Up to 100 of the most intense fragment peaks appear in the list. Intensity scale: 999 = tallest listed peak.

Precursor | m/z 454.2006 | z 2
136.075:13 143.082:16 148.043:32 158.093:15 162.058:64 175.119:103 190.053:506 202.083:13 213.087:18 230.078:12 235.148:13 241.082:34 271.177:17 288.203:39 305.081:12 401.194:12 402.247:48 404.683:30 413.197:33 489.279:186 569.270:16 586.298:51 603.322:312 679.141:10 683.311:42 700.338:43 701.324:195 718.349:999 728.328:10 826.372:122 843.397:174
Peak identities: y1 +R = 175.119, y2 +L = 288.203, y3 +N = 402.247, y4 +S = 489.279, y5 +N = 603.322, y6 +D = 718.349, b1 +[Acetyl]-M[Oxidation] = 190.053, b2 +D = 305.081, y1-NH3 = 158.093, y2-NH3 = 271.177, y5-NH3 = 586.298, y6-H2O = 700.338, y6-NH3 = 701.324, b2-CH4SO = 241.082, a1 = 162.058, int. NS = 202.083, int. DN = 230.078
Match: [Acetyl]-M[Oxidation]DNSNLR
Posterior probability: 99%
Mods: acetylation on the N-terminus and oxidation on M1
Molecular formula: C34H58N12O15S
Monoisotopic mass: 906.3865 Da
Intensity explained: 83%
Bond coverage: 6 of 6
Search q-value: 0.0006
Protein: Ectonucleoside triphosphate diphosphohydrolase 5 isoform X2 (LOC113503203, A0A7E5WJB9)
Protein's organism: Trichoplusia ni
Neutral mass: 906.387 Da

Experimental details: The study's record names Spodoptera frugiperda and Trichoplusia ni. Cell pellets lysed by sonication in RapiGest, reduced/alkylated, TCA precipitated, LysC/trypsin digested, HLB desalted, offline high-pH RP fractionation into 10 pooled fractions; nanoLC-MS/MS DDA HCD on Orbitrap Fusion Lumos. Sample conditions: strain: High Five; material: cells; extract: tryptic peptides, high pH reversed-phase prefractionated; method: MaxQuant Andromeda peak list, HCD FTMS. Digestion: trypsin. Peaks come from MaxQuant's processed lists, in which most multiply charged fragments are given as 1+.